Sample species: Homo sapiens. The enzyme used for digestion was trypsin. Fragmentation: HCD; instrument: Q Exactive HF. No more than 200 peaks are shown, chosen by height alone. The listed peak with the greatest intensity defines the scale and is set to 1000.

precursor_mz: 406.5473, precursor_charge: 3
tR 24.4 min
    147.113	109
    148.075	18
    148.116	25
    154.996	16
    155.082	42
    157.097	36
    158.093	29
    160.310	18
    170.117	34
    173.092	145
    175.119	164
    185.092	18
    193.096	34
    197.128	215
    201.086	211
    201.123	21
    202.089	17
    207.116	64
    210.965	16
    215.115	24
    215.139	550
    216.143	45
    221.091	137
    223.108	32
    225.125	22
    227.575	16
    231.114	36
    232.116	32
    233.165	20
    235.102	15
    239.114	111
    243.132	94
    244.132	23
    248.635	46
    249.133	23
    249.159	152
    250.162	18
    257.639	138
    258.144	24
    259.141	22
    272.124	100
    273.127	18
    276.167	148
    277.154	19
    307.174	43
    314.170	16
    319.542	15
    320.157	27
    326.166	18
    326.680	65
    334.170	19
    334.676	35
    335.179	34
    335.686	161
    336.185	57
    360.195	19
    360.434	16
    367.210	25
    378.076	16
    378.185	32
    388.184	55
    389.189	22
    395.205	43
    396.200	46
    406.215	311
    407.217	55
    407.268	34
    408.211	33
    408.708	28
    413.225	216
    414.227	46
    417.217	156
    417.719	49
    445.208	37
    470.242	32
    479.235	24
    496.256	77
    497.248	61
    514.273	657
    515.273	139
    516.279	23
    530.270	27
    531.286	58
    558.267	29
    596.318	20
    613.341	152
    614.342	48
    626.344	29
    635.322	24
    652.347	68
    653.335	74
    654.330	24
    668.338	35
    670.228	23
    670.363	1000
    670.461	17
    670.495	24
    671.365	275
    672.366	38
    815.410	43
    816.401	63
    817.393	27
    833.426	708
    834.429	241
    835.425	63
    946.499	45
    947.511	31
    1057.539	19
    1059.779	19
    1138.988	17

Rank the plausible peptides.
AAEIYGVTHTR
Assignment confidence: very high

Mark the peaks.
{"175.119": "y1", "276.167": "y2", "413.225": "y3", "207.116": "y3(2+)", "514.273": "y4", "257.639": "y4(2+)", "613.341": "y5", "307.174": "y5(2+)", "670.363": "y6", "335.686": "y6(2+)", "833.426": "y7", "417.217": "y7(2+)", "272.124": "b3", "158.093": "y1-NH3", "259.141": "y2-NH3", "396.200": "y3-NH3", "497.248": "y4-NH3", "248.635": "y4-H2O(2+)", "596.318": "y5-NH3", "652.347": "y6-H2O", "653.335": "y6-NH3", "326.680": "y6-H2O(2+)", "815.410": "y7-H2O", "816.401": "y7-NH3", "408.211": "y7-H2O(2+)", "408.708": "y7-NH3(2+)", "1057.539": "y9-H2O", "244.132": "a3", "157.097": "int. GV", "173.092": "int. AE-CO", "193.096": "int. YG-CO", "201.086": "int. AE", "201.123": "int. VT", "215.139": "int. EI-CO", "221.091": "int. YG", "225.125": "int. EI-H2O", "239.114": "int. TH", "243.132": "int. EI", "249.159": "int. IY-CO", "258.144": "int. GVT", "277.154": "int. IY", "314.170": "int. AEI", "320.157": "int. YGV", "395.205": "int. GVTH", "202.089": "int. AE iso1", "216.143": "int. EI-CO iso1", "249.133": "y4-H2O(2+) iso1", "250.162": "int. IY-CO iso1", "273.127": "b3 iso1", "336.185": "y6(2+) iso1", "414.227": "y3 iso1", "417.719": "y7(2+) iso1", "515.273": "y4 iso1", "516.279": "y4 iso2", "614.342": "y5 iso1", "671.365": "y6 iso1", "672.366": "y6 iso2", "834.429": "y7 iso1", "835.425": "y7 iso2"}